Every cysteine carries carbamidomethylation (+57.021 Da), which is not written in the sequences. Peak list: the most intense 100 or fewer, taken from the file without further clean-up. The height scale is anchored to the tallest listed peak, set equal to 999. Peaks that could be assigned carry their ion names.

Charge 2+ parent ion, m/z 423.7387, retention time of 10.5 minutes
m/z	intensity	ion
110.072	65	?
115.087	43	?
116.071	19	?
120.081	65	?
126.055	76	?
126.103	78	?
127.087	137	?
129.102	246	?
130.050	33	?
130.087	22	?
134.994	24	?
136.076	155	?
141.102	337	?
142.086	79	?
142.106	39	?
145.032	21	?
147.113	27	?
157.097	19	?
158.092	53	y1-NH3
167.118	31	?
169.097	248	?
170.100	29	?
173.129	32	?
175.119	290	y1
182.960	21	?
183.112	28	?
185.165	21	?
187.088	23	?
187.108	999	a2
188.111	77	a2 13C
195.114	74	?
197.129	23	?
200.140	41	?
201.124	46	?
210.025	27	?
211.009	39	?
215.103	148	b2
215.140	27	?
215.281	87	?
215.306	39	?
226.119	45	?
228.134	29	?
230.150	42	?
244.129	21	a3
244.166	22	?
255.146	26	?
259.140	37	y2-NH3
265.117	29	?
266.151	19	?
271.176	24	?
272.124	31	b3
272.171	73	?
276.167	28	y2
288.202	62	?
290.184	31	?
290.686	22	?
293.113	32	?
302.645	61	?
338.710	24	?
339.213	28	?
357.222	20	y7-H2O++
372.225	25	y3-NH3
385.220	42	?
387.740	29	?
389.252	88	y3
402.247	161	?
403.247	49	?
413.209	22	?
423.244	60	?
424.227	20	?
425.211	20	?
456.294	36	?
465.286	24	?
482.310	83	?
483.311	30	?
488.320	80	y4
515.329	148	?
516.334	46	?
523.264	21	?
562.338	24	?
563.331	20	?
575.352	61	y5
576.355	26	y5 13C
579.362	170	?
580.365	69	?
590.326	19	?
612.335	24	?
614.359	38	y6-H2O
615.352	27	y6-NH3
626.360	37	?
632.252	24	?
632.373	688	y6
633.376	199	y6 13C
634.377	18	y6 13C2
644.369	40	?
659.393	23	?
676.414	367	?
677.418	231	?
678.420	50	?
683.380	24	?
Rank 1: DVGSVITR (confidence 99%)
Modified residues: none | Theoretical neutral mass: 845.4607 Da | Precursor mass error: +2.6 ppm | Bonds covered: 6 of 7 | Protein's organism: Brachypodium distachyon | Measured neutral mass: 845.463 Da | Peptide ends: one end was not made by the enzyme

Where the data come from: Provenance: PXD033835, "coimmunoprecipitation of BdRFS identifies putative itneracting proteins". Organism(s): Brachypodium distachyon. Experimental condition: material: leaf; health: healthy; extract: co-immunoprecipitation eluate, in-gel trypsin digest. The peptides come from proteins digested with trypsin. Precursors were fragmented using HCD; instrument: Q Exactive HF.